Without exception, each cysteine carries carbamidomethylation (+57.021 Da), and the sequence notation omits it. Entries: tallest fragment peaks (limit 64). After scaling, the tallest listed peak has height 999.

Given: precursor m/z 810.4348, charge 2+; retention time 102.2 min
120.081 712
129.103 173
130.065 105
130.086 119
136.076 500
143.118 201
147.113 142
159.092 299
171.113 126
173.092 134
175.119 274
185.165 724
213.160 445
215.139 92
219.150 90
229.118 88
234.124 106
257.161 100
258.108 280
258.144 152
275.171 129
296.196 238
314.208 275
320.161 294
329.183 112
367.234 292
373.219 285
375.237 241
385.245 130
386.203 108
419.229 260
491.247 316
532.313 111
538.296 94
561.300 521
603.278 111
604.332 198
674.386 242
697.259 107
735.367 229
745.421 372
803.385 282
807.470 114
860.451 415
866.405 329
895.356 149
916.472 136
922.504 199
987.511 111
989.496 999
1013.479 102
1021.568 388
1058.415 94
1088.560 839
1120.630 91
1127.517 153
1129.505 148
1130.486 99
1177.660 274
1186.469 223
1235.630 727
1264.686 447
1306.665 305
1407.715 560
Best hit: VITAFVEDAIGESLR
Confidence: very strong
Other candidates: none close
Modified residues: none | Mass error: -1.0 ppm | Cleavages seen: 11 of 14 | Protein match: Deoxyguanosinetriphosphate triphosphohydrolase-like protein (dgt, A0ABX6EM96) | Precursor neutral mass: 1618.855 Da | Order not shown by the fragments: V1-I2, G11-E12, S13-L14
Annotated peaks: imm(F) 120.081, int(IG-CO) 143.118, int(IG) 171.113, int(TA) 173.092, y1 175.119, a2 185.165, b2 213.160, int(IT) 215.139, int(VE) 229.118, b3-H2O 296.196, b3 314.208, int(TAF) 320.161, b4-H2O 367.234, y3 375.237, b4 385.245, int(TAFV) 419.229, b5 532.313, y5 561.300, y6 674.386, y7 745.421, y8 860.451, y9 989.496, y10 1088.560, y11 1235.630, y12 1306.665, y13 1407.715

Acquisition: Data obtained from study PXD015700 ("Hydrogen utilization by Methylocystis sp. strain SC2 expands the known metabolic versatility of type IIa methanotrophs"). The analysed material came from Methylocystis hydrogenophila. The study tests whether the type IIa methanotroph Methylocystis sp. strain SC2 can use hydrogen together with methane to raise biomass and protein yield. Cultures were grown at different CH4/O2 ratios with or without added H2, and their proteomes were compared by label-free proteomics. Recorded for this sample: strain: SC2; material: cells. The peptides come from proteins digested with trypsin. The spectra were recorded on Q Exactive.